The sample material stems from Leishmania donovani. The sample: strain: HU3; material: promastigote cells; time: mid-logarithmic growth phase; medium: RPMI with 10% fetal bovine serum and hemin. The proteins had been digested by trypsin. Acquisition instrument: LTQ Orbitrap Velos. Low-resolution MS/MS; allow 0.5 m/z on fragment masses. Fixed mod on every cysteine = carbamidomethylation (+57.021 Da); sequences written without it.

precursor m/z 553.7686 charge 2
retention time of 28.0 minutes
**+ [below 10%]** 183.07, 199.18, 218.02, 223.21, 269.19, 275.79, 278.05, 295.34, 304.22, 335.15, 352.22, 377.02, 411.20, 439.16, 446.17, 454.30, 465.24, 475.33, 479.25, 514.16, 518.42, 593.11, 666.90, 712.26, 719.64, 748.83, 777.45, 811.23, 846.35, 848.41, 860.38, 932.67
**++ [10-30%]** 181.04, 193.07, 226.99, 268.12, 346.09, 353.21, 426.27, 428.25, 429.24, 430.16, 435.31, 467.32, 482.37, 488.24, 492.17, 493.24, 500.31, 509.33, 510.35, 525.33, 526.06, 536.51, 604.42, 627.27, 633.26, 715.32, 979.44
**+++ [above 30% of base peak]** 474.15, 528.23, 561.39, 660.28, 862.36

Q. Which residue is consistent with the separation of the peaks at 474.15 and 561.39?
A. Spacing 87.24 -> serine (S), residue mass 87.03.

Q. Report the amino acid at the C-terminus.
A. The residue is lysine (K).

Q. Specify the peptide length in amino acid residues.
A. Residue count: 10.

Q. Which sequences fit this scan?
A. DETTVSPTEK, near certain, 99%

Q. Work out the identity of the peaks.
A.
b2-H2O 226.99
b3 346.09
y3 377.02
y4 474.15
y4 isotope 475.33
b5-H2O 528.23
y5 561.39
b6 633.26
y6 660.28
b7-H2O 712.26
y8 862.36

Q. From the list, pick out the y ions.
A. y3, y4, y5, y6 and y8.

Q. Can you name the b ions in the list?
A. b3 and b6.